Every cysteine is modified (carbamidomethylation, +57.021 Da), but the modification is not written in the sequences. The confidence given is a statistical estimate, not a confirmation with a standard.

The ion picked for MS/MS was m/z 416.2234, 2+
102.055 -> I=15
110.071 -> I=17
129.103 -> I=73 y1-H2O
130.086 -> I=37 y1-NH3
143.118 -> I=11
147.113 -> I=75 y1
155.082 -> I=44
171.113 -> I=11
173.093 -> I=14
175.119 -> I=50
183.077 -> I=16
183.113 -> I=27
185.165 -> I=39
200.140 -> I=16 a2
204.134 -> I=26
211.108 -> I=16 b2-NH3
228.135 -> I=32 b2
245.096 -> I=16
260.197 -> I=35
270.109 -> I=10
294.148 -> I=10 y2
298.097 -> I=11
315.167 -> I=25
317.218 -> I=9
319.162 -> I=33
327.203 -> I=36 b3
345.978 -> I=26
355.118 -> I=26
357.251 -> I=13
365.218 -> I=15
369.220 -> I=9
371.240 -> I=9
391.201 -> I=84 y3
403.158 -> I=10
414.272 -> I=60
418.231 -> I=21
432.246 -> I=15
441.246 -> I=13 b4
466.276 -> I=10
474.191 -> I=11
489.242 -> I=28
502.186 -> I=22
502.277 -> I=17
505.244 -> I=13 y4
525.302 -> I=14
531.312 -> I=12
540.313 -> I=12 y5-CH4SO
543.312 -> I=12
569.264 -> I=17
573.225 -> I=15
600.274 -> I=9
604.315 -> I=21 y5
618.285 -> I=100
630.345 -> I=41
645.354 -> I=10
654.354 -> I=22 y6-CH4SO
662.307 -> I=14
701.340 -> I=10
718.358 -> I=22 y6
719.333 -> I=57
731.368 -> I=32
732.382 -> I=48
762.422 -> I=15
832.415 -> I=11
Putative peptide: LNVNPM(+15.99)K
Confidence in the match: 99%
Theoretical neutral mass: 830.4320 Da
Explained intensity: 30%
Backbone bonds with an ion: 6 of 6
Likely interfering peptide: LGCHFAK (2+), giving b2 171.113 | y3 365.218 | y4 502.277 | y5 662.307 | y6 719.333

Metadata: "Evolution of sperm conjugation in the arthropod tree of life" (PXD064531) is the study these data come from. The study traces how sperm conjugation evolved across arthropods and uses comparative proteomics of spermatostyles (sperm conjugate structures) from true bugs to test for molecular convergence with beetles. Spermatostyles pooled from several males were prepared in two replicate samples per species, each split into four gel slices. Experimental condition: organism: Cuerna striata; material: spermatostyles (pooled from several males); extract: SDS-PAGE gel slice, in-gel tryptic digest; fraction: gel slice 2. The proteins were cleaved with trypsin. For these measurements the instrument was Orbitrap Fusion Lumos.